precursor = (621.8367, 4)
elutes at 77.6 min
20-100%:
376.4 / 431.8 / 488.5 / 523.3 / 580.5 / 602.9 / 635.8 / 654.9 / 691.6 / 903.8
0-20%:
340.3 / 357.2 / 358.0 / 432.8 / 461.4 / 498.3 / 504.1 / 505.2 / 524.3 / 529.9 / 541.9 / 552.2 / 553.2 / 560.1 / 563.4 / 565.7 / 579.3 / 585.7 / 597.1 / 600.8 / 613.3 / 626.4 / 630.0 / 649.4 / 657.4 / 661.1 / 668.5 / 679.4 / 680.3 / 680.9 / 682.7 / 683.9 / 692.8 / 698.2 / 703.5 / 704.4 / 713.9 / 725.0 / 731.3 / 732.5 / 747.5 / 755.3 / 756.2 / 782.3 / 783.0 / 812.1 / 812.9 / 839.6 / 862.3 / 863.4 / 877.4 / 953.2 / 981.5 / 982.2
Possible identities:
- [TMT6plex]-AGGSASAMLQPLLDNQVGFK[TMT6plex] with a sodium ion in place of a proton (+21.982 Da) (unlocalised), 0.90
Protein match: Proteasome subunit beta type-1 (PSMB1, P20618)
Peak labels:
431.8: b8++
523.3: y2
524.3: y2 13C
552.2: b10++
580.5: y3
600.8: b11++
679.4: y4
691.6: y10++
713.9: b13++
731.3: b7
732.5: b7 13C
755.3: y11++
812.1: y12++
862.3: b8
863.4: b8 13C
877.4: y13++
903.8: b16++
981.5: b18++

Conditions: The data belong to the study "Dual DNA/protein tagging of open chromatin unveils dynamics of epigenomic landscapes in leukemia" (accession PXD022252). The sample was taken from Homo sapiens. Conditions of this sample: material: nuclear lysate; extract: streptavidin enrichment of biotin-tagged chromatin proteins. Proteolysis was carried out with trypsin. Spectra from LTQ Orbitrap, fragmentation method CID. Fragment masses are of low resolution, good to about 0.5 m/z.